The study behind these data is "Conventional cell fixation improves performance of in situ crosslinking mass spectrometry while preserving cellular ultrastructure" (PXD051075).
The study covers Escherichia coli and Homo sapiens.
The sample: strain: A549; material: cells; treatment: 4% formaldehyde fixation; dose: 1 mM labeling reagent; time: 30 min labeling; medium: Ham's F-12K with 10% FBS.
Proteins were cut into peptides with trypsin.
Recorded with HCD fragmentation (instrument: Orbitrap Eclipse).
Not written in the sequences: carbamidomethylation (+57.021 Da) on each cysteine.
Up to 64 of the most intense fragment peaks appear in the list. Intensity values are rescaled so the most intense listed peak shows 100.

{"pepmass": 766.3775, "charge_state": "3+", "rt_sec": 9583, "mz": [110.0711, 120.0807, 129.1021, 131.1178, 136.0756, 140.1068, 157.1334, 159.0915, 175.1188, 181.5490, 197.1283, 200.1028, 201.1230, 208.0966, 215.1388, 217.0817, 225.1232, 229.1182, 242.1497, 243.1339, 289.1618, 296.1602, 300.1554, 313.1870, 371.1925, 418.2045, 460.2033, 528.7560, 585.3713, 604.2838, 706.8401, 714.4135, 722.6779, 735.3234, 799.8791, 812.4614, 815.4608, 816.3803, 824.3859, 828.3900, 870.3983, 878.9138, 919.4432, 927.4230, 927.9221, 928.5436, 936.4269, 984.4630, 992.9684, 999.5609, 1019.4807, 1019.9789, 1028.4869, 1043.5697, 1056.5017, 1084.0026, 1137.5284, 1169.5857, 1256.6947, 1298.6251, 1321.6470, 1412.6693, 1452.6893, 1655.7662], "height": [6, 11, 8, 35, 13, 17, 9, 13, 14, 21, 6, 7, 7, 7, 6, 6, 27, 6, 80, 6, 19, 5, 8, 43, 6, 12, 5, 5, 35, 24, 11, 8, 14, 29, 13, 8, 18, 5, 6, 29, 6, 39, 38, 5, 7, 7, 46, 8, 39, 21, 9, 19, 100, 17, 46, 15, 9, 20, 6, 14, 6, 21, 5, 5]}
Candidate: LQALDTGWNELHK[Propionyl]MWENR
Reliability: 90%
Chemical formula: C102H153N29O30S | Precursor error: +2.1 ppm | Share of listed intensity explained: 73% | Backbone bonds with an ion: 16 of 17 | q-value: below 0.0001 | From protein: Spectrin beta chain, non-erythrocytic 1 (SPTBN1, Q01082) | Location: 1144-1161 | Taxon: Homo sapiens | Neutral mass: 2296.111 Da
Fragment matches:
- imm H, 110.0711
- imm W, 159.0915
- y1, 175.1188
- internal QA, 200.1028
- internal LD-28, 201.1230
- internal EL-28, 215.1388
- internal DT, 217.0817
- b2-17, 225.1232
- internal LD, 229.1182
- b2, 242.1497
- internal EL, 243.1339
- y2, 289.1618
- b3-17, 296.1602
- internal ALD, 300.1554
- b3, 313.1870
- y3, 418.2045
- y7^2, 528.7560
- y4, 604.2838
- y10^2, 706.8401
- y5, 735.3234
- y11^2, 799.8791
- y12^2, 828.3900
- y13-17^2, 870.3983
- y13^2, 878.9138
- y6, 919.4432
- y14-18^2, 927.4230
- y14-17^2, 927.9221
- y14^2, 936.4269
- y15-17^2, 984.4630
- y15^2, 992.9684
- y16-18^2, 1019.4807
- y16-17^2, 1019.9789
- y16^2, 1028.4869
- y7, 1056.5017
- y17-17^2, 1084.0026
- y8, 1169.5857
- y9, 1298.6251
- y10, 1412.6693
- y12, 1655.7662